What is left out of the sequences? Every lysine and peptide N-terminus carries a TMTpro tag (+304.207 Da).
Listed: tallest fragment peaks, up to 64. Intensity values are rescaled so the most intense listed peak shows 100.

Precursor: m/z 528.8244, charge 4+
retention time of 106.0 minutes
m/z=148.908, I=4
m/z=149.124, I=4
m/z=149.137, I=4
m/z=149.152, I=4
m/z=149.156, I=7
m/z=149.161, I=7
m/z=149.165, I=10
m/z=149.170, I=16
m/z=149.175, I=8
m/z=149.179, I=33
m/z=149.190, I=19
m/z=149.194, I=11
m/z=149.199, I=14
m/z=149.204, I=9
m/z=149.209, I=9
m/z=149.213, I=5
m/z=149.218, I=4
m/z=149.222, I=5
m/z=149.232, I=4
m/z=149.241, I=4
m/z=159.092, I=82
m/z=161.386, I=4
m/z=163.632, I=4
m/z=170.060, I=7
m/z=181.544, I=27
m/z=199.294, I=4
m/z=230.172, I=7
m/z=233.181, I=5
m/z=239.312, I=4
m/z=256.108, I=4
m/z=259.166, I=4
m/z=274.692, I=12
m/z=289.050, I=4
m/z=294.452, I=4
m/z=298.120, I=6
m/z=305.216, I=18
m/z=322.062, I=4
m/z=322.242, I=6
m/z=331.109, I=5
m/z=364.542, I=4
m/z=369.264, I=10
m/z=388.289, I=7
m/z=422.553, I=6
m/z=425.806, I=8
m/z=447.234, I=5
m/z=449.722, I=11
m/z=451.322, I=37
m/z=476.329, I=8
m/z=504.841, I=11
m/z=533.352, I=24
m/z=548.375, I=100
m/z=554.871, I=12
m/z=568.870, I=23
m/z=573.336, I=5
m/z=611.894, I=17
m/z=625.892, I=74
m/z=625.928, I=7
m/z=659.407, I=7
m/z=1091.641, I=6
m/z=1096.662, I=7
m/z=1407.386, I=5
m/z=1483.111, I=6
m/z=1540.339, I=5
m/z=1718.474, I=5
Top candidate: KLTGGANWQPK [99%]
Modified residues: only the fixed ones
Formula: C78[13C]21H161N19[15N]6O24
Monoisotopic mass: 2111.2673 Da
Matched intensity: 52%
Observed mass: 2111.268 Da
Residues whose order the peaks leave open: W8-Q9
Annotated peaks:
| m/z | ion |
|---|---|
| 548.375 | y2+ |
| 159.092 | immonium W |
| 625.892 | b7++ |
| 451.322 | y1+ |
| 533.352 | b5++ |
| 568.870 | b6++ |
| 305.216 | intact tag |
| 274.692 | y2++ |
| 504.841 | b4++ |
| 369.264 | b1++ |
| 425.806 | b2++ |
| 476.329 | b3++ |
| 659.407 | y3-NH3+ |

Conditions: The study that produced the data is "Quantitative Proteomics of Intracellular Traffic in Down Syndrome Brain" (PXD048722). The analysed material came from Mus musculus. Recorded for this sample: strain: Ts65Dn x B6C3F1 offspring; material: cerebral cortex synaptic fraction; extract: Triton-insoluble synaptic fraction. Peptides were produced with trypsin as the protease. Acquired on Orbitrap Fusion.